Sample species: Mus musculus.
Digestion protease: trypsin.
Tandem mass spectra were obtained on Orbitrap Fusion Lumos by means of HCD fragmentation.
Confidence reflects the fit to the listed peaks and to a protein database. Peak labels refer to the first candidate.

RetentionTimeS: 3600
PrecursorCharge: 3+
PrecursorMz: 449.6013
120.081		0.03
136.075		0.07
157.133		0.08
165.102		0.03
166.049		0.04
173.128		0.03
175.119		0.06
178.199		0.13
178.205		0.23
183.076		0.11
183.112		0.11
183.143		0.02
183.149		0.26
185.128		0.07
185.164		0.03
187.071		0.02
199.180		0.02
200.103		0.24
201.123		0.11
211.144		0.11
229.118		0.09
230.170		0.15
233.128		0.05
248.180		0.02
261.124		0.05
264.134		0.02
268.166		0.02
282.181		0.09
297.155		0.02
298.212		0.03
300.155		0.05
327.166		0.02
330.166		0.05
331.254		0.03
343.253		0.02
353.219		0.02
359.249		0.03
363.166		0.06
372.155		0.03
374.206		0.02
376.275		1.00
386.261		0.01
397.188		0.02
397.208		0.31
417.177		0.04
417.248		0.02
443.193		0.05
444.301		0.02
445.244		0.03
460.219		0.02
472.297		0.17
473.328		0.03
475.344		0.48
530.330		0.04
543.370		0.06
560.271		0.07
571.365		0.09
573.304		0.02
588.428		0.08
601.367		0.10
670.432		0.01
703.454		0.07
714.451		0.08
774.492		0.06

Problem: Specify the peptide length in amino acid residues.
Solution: Its length is 10 residues.

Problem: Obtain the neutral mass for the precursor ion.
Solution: 1345.782 Da = 3 × (m/z − 1.00728).

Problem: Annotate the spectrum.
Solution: 376.275 -> y1 +K(tmt), 475.344 -> y2 +V, 588.428 -> y3 +L, 703.454 -> y4 +D, 774.492 -> y5 +A, 200.103 -> b2 +AQ, 363.166 -> b3 +Y, 460.219 -> b4 +P, 573.304 -> b5 +I, 359.249 -> y1-17, 183.076 -> b2-17, 443.193 -> b4-17, 157.133 -> int IA-28, 183.149 -> int PI-28, 185.128 -> int IA, 187.071 -> int AD, 201.123 -> int DL-28, 211.144 -> int PI, 229.118 -> int DL, 233.128 -> int YP-28, 261.124 -> int YP, 282.181 -> int PIA, 300.155 -> int IAD, 374.206 -> int YPI, 397.208 -> int PIAD, 445.244 -> int YPIA, 136.075 -> imm(Y), 230.170 -> cleaved tag

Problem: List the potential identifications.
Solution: AQYPIADLVK(tmt) (very strong)

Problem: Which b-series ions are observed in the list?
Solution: b2, b3, b4 and b5.

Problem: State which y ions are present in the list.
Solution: y1, y2, y3, y4 and y5.

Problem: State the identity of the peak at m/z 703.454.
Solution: m/z 703.454 is labelled y4, which refers to the last 4 residues (DLVK), charge 1+.